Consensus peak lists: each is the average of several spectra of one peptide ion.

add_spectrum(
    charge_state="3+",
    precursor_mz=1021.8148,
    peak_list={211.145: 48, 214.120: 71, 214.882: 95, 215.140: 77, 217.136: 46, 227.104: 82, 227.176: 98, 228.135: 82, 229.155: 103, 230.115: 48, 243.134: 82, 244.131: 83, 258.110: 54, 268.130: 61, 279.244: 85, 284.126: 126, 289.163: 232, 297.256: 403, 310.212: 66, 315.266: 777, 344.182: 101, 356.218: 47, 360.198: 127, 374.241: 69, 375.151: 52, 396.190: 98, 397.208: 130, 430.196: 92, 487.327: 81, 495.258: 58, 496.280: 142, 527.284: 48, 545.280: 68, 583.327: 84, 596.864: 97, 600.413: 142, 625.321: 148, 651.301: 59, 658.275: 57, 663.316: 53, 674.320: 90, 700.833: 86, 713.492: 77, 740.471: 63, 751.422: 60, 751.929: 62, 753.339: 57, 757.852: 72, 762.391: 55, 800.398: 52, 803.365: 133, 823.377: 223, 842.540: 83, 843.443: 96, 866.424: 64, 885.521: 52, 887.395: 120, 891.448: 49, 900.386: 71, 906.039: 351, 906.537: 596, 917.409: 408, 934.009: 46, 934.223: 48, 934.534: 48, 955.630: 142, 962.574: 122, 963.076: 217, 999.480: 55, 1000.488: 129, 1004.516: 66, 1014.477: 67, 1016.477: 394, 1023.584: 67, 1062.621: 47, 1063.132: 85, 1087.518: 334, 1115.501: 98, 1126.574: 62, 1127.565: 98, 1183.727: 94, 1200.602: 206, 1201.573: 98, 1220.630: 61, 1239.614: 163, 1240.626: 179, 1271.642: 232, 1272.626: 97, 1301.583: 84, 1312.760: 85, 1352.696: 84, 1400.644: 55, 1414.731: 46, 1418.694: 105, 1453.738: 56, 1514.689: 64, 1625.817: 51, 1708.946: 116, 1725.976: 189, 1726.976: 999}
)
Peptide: LSNDPMN[Oxidation]VIDWVNMFALAVNEENAAGGR (confident, 99%)
Molecular formula: C131H203N37O44S2 | Backbone bonds with an ion: 19 of 27 | From protein: L-serine dehydratase 1 (sdaA, P16095) | Residues the ladder does not order: L1-D4, P5-M6, N7-V8, N23-A24, G26-R28
Matched peaks: 917.409: y9, 1016.477: y10, 1087.518: y11, 1271.642: y13, 289.163: y3, 823.377: y16-H2O 2+, 1200.602: y12, 803.365: y8, 1000.488: b9, 360.198: y4, 887.395: b8, 1418.694: y14, 1115.501: b10, 1272.626: y13 isotope, 430.196: b4, 674.320: y7, 1301.583: b11, 900.386: y9-NH3, 545.280: y6, 1514.689: b13, 658.275: b6, 1400.644: b12

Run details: Sample species: Escherichia coli. Fragmentation used: HCD.